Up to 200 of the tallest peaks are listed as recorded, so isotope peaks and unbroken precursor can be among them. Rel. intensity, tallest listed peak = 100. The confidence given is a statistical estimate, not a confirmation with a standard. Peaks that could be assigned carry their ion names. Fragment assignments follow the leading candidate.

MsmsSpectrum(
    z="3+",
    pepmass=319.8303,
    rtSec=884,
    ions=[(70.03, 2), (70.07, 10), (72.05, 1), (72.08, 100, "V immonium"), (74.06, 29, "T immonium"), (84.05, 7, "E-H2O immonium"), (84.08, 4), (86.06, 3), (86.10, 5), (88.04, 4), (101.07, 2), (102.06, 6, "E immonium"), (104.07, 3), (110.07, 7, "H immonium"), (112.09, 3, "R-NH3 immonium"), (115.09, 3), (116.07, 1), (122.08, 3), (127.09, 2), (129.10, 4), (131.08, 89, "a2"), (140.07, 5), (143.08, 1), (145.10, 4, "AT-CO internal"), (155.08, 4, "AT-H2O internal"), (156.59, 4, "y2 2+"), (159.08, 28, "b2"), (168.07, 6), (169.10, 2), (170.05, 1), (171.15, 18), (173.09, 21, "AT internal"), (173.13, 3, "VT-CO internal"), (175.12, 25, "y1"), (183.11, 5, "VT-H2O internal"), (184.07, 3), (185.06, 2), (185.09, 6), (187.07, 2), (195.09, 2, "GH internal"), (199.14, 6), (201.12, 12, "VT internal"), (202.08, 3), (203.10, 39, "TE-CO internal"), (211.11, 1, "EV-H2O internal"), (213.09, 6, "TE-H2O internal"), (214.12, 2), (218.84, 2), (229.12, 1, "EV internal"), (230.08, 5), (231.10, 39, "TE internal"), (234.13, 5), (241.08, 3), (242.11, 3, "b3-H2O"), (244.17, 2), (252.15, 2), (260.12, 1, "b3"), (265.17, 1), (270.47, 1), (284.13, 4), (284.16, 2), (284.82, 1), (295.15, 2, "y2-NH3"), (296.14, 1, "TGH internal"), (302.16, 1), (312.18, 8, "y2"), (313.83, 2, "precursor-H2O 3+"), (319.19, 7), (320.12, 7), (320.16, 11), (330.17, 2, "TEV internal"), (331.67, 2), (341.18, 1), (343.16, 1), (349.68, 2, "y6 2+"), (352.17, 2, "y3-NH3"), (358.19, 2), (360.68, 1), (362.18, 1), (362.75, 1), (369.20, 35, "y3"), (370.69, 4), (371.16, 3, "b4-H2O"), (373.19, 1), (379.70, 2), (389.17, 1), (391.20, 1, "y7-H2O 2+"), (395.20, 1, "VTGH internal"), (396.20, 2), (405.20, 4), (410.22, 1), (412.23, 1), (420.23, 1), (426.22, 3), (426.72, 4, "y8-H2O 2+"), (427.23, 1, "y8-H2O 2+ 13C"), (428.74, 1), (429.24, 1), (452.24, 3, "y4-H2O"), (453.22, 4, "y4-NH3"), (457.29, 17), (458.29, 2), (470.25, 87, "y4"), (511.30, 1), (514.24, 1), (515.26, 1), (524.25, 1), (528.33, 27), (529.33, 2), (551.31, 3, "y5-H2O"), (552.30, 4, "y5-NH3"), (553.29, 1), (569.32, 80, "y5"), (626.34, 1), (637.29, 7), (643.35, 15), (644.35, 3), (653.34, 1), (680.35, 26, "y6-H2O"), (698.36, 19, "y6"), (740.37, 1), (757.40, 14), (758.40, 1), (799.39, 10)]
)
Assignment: SATEVTGHR (0.99)
Chemical formula: C38H64N14O15
Calculated monoisotopic mass: 956.4676 Da
Precursor mass error: +1.6 ppm
Intensity explained: 71%
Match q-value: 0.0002
Measured neutral mass: 956.469 Da
Stretches of unproven order: S1-A2

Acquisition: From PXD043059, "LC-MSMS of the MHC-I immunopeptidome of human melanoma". The biological material was derived from Homo sapiens. The study maps the MHC class I immunopeptidome of human melanoma to identify tumor antigens for immunotherapy. HLA class I-bound peptides were immunopurified and sequenced by LC-MS/MS, and the peptides were identified against sample-specific databases built from RNA-sequencing. The deposited runs come from several melanoma samples (cell lines or tumor tissues), each injected once or twice, with no treatment groups. The spectra come from peptides that were not subjected to protease digestion. Acquisition instrument: orbitrap.